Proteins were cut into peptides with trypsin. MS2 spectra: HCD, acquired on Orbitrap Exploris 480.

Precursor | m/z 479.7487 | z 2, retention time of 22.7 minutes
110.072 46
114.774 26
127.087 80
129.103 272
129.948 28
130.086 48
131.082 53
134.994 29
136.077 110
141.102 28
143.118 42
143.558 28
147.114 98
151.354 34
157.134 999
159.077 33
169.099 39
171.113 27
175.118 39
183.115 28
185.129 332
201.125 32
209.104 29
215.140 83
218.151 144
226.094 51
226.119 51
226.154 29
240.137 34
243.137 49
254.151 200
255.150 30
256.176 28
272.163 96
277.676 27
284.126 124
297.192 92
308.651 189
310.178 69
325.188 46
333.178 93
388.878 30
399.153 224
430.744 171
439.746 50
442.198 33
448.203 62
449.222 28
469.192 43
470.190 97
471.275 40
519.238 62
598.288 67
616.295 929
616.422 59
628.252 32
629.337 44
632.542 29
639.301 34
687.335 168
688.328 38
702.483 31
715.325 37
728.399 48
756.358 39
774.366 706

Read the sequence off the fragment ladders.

The precursor at m/z 479.7487, charge 2+, has a neutral mass of 957.483 Da.

y series from the C-terminal end, starting value H2O + H+ (19.018):
y1 147.114: +128.096 = K
y2 218.151: +71.037 = A
y3 333.178: +115.027 = D
y4 448.203: +115.025 = D
y5 519.238: +71.035 = A
y6 616.295: +97.057 = P
y7 687.335: +71.040 = A
y8 774.366: +87.031 = S
Remainder from the last y ion to MH+: 184.12 = a gap that fits A + L/I (order open)

b ladder (N-terminus first), start = proton (1.007):
b2 185.129: +184.122 = a gap that fits A + L/I (order open)
b3 272.163: +87.034 = S

Combined: [184.122 Da]SAPADDAK. These steps give only the mass of each gap.

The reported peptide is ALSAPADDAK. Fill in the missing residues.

Gap 184.122 -> AL (184.121)
Peptide mass: 957.477 Da (calculated).

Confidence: firm
Fragment assignments: {"129.103": "y1-H2O", "130.086": "y1-NH3", "131.082": "internal SA-CO", "141.102": "internal AP-CO", "147.114": "y1", "157.134": "a2", "159.077": "internal SA", "169.099": "internal AP", "185.129": "b2", "201.125": "y2-NH3", "218.151": "y2", "240.137": "internal APA", "254.151": "b3-H2O", "272.163": "b3", "284.126": "internal PAD", "308.651": "y6^2+", "325.188": "b4-H2O", "333.178": "y3", "399.153": "internal PADD", "448.203": "y4", "470.190": "internal PADDA", "519.238": "y5", "598.288": "y6-H2O", "616.295": "y6", "687.335": "y7", "756.358": "y8-H2O", "774.366": "y8"}